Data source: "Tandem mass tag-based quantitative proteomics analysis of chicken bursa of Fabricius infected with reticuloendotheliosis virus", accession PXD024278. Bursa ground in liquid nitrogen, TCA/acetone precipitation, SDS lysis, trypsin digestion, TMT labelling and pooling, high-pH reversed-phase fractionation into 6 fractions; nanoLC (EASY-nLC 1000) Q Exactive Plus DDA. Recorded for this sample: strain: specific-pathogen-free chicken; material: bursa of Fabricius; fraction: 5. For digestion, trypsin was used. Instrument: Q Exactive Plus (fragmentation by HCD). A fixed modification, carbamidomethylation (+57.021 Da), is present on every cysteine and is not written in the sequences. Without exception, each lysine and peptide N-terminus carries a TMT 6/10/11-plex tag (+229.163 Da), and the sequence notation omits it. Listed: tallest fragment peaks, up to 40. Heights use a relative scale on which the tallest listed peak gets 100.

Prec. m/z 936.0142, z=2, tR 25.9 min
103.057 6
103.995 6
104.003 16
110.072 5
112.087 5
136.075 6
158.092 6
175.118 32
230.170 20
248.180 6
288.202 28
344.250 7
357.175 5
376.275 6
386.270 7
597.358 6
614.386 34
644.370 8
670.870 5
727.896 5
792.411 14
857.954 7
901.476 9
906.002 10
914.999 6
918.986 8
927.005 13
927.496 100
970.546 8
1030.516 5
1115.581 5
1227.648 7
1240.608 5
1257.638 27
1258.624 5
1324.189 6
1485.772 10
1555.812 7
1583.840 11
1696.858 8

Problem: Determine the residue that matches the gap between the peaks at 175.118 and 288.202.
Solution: They sit 113.084 apart, and that matches leucine or isoleucine (L/I) (residue mass 113.084).

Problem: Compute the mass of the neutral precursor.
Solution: Evaluating 2 × (m/z − 1.00728) gives 1870.014 Da.

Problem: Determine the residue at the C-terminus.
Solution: The residue is arginine (R).

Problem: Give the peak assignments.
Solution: [(175.12, "y1 +R"), (288.20, "y2 +L"), (644.37, "y5 +LNE"), (901.48, "y7 +QE"), (1030.52, "y8 +E"), (1257.64, "y10 +QV"), (386.27, "b1 +R"), (614.39, "b3 +LD"), (970.55, "b6 +QVE"), (1227.65, "b8 +QE"), (670.87, "b9++ +L"), (727.90, "b10++ +N"), (792.41, "b11++ +E"), (158.09, "y1-NH3"), (1240.61, "y10-NH3"), (597.36, "b3-NH3"), (927.01, "precursor-H2O++"), (927.50, "precursor-NH3++"), (357.18, "int LDQ"), (112.09, "imm(R-NH3)"), (230.17, "cleaved tag")]

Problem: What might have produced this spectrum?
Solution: {"RLDQVEQELNELR": "high, 99%"}

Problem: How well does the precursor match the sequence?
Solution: Calculated m/z: 936.0128; error: +1.5 ppm.

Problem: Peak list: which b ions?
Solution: b1, b3, b6, b8, b9, b10 and b11.

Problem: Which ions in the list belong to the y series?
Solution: y1, y2, y5, y7, y8 and y10.